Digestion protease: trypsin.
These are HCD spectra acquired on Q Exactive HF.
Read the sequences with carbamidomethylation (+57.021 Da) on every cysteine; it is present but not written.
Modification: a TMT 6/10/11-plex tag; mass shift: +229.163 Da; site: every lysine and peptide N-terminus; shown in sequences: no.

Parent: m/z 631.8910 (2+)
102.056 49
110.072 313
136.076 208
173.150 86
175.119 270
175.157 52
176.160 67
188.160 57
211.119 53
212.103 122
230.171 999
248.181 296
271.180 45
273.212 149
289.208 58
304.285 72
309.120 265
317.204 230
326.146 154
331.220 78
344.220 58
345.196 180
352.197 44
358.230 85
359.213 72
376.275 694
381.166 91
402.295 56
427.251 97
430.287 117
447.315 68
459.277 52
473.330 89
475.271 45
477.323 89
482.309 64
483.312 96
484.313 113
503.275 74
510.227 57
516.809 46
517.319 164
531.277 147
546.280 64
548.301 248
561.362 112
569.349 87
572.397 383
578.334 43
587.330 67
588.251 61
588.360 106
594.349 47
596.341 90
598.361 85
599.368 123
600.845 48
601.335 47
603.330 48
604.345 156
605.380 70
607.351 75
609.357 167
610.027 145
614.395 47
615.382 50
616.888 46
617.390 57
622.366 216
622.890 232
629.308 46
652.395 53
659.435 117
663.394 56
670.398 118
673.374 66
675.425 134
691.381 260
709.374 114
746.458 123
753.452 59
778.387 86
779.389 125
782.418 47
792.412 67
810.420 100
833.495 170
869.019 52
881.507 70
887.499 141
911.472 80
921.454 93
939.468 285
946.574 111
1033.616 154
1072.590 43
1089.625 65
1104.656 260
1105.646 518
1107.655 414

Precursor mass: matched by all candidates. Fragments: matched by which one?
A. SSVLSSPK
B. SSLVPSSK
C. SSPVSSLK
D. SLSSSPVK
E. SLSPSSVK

Option D. Matched b and y ion counts: 5 for A, 6 for B, 4 for C, 12 for D and 8 for E.

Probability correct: 99%
Peaks accounted for: 376.275 y1, 572.397 y3, 659.435 y4, 746.458 y5, 833.495 y6, 946.574 y7, 317.204 b1, 430.287 b2, 517.319 b3, 604.345 b4, 691.381 b5, 887.499 b7, 673.374 b5-H2O, 289.208 a1, 402.295 a2, 622.890 parent-H2O 2+, 230.171 cleaved tag